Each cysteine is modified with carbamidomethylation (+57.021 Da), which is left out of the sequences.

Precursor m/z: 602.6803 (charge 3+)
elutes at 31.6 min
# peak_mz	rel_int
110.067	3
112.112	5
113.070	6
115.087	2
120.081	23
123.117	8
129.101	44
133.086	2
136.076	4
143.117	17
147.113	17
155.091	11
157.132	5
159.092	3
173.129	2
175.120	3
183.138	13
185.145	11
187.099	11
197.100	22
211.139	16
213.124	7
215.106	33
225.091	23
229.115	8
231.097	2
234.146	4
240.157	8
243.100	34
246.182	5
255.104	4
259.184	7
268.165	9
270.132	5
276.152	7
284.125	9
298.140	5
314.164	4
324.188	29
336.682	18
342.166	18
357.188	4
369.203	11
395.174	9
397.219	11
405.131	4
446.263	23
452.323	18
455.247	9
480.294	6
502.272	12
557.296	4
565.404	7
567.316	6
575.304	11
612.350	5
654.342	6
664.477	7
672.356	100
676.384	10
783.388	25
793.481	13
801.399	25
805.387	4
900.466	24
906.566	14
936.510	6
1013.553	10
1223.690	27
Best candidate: [Delta:H(2)C(2)]-DTVIKPLLVEPEGLEK (strong)
Mods: an acetaldehyde adduct on the N-terminus; Calculated monoisotopic mass: 1805.0186 Da; Mass error: +0.3 ppm; Explained intensity: 52%; Backbone bonds with an ion: 12 of 15; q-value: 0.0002; Observed mass: 1805.019 Da; Order taken from the database: D1-T2, P6-L7, G13-L14
Marked peaks: 129.101 -> y1-H2O | 147.113 -> y1 | 243.100 -> b2 | 276.152 -> y2 | 284.125 -> int PEG | 336.682 -> y6++ | 342.166 -> b3 | 446.263 -> y4 | 452.323 -> int IKPL | 455.247 -> b4 | 557.296 -> y5-H2O | 575.304 -> y5 | 612.350 -> y11++ | 654.342 -> y6-H2O | 672.356 -> y6 | 783.388 -> y7-H2O | 793.481 -> b7 | 801.399 -> y7 | 900.466 -> y8 | 906.566 -> b8 | 1013.553 -> y9 | 1223.690 -> y11

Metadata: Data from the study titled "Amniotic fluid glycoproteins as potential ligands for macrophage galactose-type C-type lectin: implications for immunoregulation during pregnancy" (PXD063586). Organism of origin: Homo sapiens. Sample details: material: amniotic fluid. Cleavage enzyme: trypsin. Source instrument: Orbitrap Exploris 480.